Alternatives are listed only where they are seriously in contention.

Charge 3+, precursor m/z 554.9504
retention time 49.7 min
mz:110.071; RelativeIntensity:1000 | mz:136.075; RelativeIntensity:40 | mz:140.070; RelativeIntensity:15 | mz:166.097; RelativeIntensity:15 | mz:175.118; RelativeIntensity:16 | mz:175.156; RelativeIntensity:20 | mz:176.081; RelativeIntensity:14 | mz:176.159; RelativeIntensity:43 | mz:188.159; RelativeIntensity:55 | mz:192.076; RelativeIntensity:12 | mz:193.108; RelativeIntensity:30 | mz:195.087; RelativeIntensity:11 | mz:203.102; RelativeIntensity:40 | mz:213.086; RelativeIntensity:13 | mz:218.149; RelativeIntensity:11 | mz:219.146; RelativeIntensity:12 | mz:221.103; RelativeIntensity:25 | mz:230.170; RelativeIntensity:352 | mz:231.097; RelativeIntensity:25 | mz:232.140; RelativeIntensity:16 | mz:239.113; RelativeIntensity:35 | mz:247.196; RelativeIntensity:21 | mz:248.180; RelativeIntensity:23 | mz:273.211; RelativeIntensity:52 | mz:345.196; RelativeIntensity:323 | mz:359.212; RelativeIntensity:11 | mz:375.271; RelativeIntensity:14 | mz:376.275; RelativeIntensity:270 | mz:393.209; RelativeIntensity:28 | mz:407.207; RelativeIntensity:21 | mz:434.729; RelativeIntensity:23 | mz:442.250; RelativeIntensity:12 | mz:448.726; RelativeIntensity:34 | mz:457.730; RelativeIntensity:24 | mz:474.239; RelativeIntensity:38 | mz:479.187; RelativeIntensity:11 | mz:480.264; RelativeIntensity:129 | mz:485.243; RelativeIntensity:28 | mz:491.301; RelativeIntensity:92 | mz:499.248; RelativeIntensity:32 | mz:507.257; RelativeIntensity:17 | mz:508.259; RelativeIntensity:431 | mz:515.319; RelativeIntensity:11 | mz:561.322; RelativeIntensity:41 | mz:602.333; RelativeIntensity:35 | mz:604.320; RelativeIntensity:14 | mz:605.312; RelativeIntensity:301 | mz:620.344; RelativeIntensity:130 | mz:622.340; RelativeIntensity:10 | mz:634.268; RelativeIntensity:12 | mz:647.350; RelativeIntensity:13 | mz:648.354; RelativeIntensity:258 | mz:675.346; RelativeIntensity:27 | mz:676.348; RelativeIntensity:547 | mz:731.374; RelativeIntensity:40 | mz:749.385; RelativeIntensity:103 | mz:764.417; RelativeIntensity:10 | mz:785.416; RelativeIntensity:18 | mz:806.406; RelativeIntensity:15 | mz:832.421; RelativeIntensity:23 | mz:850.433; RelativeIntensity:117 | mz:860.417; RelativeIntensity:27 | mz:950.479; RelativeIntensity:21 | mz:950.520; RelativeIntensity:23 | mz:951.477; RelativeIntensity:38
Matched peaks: 376.275: y(1) | 491.301: y(2) | 620.344: y(3) | 749.385: y(4) | 850.433: y(5) | 345.196: b(1) | 508.259: b(2) | 605.312: b(3) | 676.348: b(4) | 407.207: b(5)²⁺ | 457.730: b(6)²⁺ | 602.333: y(3)-H2O | 731.374: y(4)-H2O | 832.421: y(5)-H2O | 485.243: y(6)-H2O²⁺ | 448.726: b(6)-H2O²⁺ | 480.264: a(2) | 648.354: a(4) | 203.102: int. TE-CO | 213.086: int. TE-H2O | 221.103: int. HT-H2O | 231.097: int. TE | 239.113: int. HT | 110.071: imm(H) | 136.075: imm(Y) | 230.170: cleaved tag
Shortlist:
1. (+229.16)-DYPAHTEEDK(+229.16) [firm]
Molecular formula: C67[13C]8H113N15[15N]2O25; Monoisotopic mass: 1661.8303 Da; Explained intensity: 84%; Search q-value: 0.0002

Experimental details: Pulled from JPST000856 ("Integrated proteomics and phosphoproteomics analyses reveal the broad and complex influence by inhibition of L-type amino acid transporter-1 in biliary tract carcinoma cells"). Source species: Homo sapiens. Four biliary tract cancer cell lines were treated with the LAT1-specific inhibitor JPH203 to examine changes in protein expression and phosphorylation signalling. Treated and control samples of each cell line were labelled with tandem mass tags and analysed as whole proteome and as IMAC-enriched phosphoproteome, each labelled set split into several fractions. Experimental condition: strain: KKU-213; material: biliary tract cancer cells; extract: whole proteome. The proteins had been digested by trypsin. Tandem mass spectra were obtained on Q Exactive.